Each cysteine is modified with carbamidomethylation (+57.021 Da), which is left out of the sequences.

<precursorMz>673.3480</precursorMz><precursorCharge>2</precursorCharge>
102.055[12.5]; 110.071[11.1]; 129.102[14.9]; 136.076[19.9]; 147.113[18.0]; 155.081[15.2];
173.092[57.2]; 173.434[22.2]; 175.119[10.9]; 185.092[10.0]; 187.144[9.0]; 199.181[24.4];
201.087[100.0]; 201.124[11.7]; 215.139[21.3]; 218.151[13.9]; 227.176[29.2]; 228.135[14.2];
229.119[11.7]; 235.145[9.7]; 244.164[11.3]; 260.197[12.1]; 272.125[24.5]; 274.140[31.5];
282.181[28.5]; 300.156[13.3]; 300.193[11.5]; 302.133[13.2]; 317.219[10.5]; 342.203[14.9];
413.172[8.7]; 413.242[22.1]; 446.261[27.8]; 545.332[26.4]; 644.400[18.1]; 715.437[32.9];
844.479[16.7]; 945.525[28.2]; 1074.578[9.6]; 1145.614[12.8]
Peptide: AEAETEAVVEVAK
Probability correct: 99%
Mods: none
Calculated monoisotopic mass: 1344.6773 Da
Error: +3.1 ppm
Explained intensity: 60%
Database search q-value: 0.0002
Precursor neutral mass: 1344.681 Da
Peak identities:
y1: 147.113
y2: 218.151
y3: 317.219
y4: 446.261
y5: 545.332
y6: 644.400
y7: 715.437
y8: 844.479
y9: 945.525
y10: 1074.578
y11: 1145.614
b2: 201.087
b3: 272.125
y1-H2O: 129.102
y2-NH3: 201.124
y3-NH3: 300.193
a2: 173.092
int VE: 229.119
int EAV: 300.156
int AET: 302.133
immonium E: 102.055

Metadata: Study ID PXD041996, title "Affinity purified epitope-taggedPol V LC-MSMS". The sample was taken from Arabidopsis thaliana. Recorded for this sample: strain: T87 cell line; material: cultured cells; genotype: stably expressing 3xFLAG-10xHis-NRPE1 and GFP; extract: anti-FLAG affinity purified Pol V complex; medium: JPL3 medium. The proteins had been digested by trypsin. Spectra were recorded on Q Exactive using HCD fragmentation.